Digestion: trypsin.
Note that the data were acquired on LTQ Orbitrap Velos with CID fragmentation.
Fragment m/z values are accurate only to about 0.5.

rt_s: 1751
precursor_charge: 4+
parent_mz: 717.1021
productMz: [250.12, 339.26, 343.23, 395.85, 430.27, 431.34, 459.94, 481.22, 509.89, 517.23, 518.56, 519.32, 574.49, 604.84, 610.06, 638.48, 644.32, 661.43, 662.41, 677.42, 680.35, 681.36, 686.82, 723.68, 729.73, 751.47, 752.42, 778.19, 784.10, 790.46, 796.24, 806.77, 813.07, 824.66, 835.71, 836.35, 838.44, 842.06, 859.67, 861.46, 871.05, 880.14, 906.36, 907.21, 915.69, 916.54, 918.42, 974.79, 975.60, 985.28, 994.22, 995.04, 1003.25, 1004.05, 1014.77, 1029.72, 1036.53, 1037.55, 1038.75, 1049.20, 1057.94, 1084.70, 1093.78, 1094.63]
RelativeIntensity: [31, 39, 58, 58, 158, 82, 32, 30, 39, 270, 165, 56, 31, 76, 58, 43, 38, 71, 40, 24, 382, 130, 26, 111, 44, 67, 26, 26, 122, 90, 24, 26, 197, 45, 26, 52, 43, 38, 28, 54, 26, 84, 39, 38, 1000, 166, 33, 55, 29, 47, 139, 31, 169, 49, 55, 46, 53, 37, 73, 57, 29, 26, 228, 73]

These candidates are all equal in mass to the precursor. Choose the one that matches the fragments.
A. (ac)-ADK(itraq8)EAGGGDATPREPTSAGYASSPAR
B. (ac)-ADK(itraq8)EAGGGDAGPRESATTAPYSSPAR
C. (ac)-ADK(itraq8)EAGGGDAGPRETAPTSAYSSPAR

Choice C, (ac)-ADK(itraq8)EAGGGDAGPRETAPTSAYSSPAR.

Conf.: very strong, 99%
Peaks accounted for: 343.23 (y3), 430.27 (y4), 517.23 (y5), 661.43 (b3), 680.35 (y6), 681.36 (y6 isotope), 751.47 (y7), 752.42 (y7 isotope), 784.10 (b21+++), 790.46 (b4), 813.07 (b22+++), 838.44 (y8), 861.46 (b5), 880.14 (b15++ or y24+++), 915.69 (b16++), 994.22 (y21-H2O++), 1003.25 (y21++), 1036.53 (y10), 1037.55 (y10 isotope), 1093.78 (b20++)